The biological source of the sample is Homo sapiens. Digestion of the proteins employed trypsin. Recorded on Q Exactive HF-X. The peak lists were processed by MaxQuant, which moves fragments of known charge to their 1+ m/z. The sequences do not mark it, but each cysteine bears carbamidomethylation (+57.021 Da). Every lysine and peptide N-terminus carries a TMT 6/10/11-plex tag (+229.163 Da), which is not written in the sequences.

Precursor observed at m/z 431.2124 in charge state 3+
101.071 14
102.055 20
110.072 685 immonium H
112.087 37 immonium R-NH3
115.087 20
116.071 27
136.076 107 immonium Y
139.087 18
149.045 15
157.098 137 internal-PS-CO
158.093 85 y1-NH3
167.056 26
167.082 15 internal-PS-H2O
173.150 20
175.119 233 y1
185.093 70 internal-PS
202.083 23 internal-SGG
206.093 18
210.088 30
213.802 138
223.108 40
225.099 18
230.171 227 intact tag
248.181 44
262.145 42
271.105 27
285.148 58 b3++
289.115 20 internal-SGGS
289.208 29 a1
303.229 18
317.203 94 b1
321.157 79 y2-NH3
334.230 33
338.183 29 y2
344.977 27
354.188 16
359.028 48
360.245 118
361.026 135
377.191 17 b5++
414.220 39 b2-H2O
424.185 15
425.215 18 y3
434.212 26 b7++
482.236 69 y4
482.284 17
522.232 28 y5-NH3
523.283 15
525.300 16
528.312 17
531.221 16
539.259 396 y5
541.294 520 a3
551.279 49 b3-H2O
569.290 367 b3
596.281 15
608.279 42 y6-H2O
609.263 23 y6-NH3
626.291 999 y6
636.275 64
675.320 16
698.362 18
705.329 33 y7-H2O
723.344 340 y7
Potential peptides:
  SDHPSGGSYR [0.99]
Modified residues: only the fixed ones
Specificity: one end was not made by the enzyme
Residues whose order the peaks leave open: D2-H3